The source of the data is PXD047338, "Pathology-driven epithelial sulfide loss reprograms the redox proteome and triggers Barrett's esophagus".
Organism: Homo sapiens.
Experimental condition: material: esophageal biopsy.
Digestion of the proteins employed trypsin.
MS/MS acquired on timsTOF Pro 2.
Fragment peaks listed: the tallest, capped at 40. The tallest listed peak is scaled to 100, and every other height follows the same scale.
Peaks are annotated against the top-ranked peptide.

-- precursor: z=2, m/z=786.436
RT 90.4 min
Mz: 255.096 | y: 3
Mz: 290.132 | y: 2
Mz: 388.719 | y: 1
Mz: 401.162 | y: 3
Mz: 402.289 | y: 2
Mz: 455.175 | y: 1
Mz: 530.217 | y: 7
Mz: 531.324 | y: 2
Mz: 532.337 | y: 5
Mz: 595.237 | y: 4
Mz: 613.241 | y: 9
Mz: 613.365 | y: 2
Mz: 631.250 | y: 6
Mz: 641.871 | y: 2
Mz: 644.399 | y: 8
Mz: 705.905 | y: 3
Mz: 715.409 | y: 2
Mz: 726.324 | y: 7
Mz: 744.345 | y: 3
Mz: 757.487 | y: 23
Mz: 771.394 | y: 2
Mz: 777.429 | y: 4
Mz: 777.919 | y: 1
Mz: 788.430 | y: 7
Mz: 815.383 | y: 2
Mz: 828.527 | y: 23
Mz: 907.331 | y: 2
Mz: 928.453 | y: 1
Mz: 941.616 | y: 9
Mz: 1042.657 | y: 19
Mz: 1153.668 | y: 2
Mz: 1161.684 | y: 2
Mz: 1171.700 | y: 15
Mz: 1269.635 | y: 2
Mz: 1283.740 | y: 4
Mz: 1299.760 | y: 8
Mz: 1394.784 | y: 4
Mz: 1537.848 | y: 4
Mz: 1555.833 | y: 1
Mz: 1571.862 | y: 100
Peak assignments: 402.29 y3, 531.32 y4, 644.40 y5, 757.49 y6, 828.53 y7, 941.62 y8, 1042.66 y9, 1171.70 y10, 1299.76 y11, 401.16 b3, 530.22 b4, 631.25 b5, 744.35 b6, 815.38 b7, 928.45 b8, 1269.64 b11, 641.87 y11-NH3²⁺, 705.91 y12-H2O²⁺, 255.10 b2-H2O, 613.24 b5-H2O, 726.32 b6-H2O, 777.43 precursor-H2O²⁺, 777.92 precursor-NH3²⁺, 1571.86 precursor
Candidates:
* [+42.0106]-TEQETLALLEVKR | 99%
PTMs: acetylation on the N-terminus
Calculated monoisotopic mass: 1570.8566 Da
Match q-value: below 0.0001
From protein: Transmembrane protein 79 (TMEM79, Q9BSE2)
Position in protein: 2-14
Organism: Homo sapiens
Precursor neutral mass: 1570.857 Da
Residues the ladder does not order: T1-E2, K12-R13